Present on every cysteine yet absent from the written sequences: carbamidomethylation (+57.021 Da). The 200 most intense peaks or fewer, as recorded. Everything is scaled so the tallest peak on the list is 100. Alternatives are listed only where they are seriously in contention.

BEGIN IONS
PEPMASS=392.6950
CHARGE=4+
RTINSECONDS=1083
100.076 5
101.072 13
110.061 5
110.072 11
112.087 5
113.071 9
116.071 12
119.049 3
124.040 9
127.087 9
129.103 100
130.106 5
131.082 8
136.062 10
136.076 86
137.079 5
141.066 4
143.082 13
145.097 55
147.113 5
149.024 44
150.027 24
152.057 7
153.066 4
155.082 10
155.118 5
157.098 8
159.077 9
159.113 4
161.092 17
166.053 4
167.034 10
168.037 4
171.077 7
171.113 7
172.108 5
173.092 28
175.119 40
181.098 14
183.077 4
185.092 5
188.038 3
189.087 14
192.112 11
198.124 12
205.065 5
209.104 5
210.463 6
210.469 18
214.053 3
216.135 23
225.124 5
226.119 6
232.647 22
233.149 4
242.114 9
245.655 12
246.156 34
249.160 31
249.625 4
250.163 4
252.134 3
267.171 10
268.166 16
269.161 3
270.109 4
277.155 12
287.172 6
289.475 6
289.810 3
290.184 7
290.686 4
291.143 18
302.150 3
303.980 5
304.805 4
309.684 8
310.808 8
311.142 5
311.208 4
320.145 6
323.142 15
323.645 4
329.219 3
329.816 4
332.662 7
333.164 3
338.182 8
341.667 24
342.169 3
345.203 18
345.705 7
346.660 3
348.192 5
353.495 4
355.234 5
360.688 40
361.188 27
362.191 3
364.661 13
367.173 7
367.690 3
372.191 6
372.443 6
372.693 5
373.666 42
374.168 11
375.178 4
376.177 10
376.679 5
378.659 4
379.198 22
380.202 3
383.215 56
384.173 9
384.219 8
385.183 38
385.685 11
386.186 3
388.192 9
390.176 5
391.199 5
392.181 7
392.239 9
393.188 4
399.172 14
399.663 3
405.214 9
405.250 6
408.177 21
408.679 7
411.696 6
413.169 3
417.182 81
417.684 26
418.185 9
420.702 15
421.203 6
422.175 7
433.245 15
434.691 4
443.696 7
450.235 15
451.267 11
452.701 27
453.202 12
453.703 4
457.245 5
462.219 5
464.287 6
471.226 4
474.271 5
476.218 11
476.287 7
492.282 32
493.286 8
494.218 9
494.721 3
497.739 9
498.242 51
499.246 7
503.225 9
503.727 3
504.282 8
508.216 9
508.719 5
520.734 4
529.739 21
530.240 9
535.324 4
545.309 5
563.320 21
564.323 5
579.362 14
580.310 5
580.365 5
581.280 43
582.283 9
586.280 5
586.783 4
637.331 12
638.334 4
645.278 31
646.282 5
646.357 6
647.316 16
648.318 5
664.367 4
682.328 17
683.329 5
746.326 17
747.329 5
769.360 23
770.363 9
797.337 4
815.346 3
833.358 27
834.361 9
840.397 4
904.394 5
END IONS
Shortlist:
  SKYLATASTM(ox)DHAR | 0.99
Modifications: oxidation on M10; Monoisotopic mass: 1566.7460 Da; Bond coverage: 12 of 13; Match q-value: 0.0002; Protein match: Myelin basic protein (Mbp, P04370); Taxon: Mus musculus; Measured neutral mass: 1566.751 Da; Order taken from the database: S1-K2
Ions assigned:
y1+	175.12
y2+	246.16
y3+	383.22
y3++	192.11
y4+	498.24
y4++	249.63
y5+	645.28
y5++	323.14
y6+	746.33
y6++	373.67
y7+	833.36
y7++	417.18
y8+	904.39
y8++	452.70
y9++	503.23
b2+	216.14
b3+	379.20
b4+	492.28
b5+	563.32
b6+	664.37
y5-CH4SO+	581.28
y5-CH4SO++	291.14
y6-CH4SO+	682.33
y6-CH4SO++	341.67
y6-H2O++	364.66
y7-CH4SO+	769.36
y7-H2O+	815.35
y7-CH4SO++	385.18
y7-H2O++	408.18
y8-CH4SO+	840.40
y8-CH4SO++	420.70
y8-H2O++	443.70
y9-CH4SO++	471.23
y9-H2O++	494.22
y10-H2O++	529.74
y11-H2O++	586.28
b2-H2O+	198.12
b3-H2O++	181.10
b4-H2O+	474.27
b5-H2O+	545.31
b6-H2O+	646.36
a4+	464.29
a5+	535.32
parent-H2O++++	388.19
int AS-CO	131.08
int AS-H2O	141.07
int AT-CO	145.10
int AT-H2O	155.08
int AS	159.08
int ST-CO	161.09
int ST-H2O	171.08
int AT	173.09
int ST	189.09
int HA	209.10
int YL-CO	249.16
int YL	277.16
int YLA	348.19
int KYL	405.25
int KYLA	476.29
immonium H	110.07
immonium R-NH3	112.09
immonium Y	136.08
immonium Y M+1	137.08
int YL-CO M+1	250.16
y5++ M+1	323.65
y6-CH4SO++ M+1	342.17
y6++ M+1	374.17
b3+ M+1	380.20
y3+ M+1	384.22
y7-CH4SO++ M+1	385.69
y7-CH4SO++ M+2	386.19
y7-H2O++ M+1	408.68
y7++ M+1	417.68
y7++ M+2	418.19
y8-CH4SO++ M+1	421.20
y8++ M+1	453.20
y8++ M+2	453.70
b4+ M+1	493.29
y9-H2O++ M+1	494.72
y4+ M+1	499.25
y9++ M+1	503.73
y10-H2O++ M+1	530.24
b5+ M+1	564.32
y5-CH4SO+ M+1	582.28
y11-H2O++ M+1	586.78
y5+ M+1	646.28
y6-CH4SO+ M+1	683.33
y6+ M+1	747.33
y7-CH4SO+ M+1	770.36
y7+ M+1	834.36

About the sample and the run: Sampled organism(s): Mus musculus. The protease used was trypsin. MS/MS fragmentation: HCD.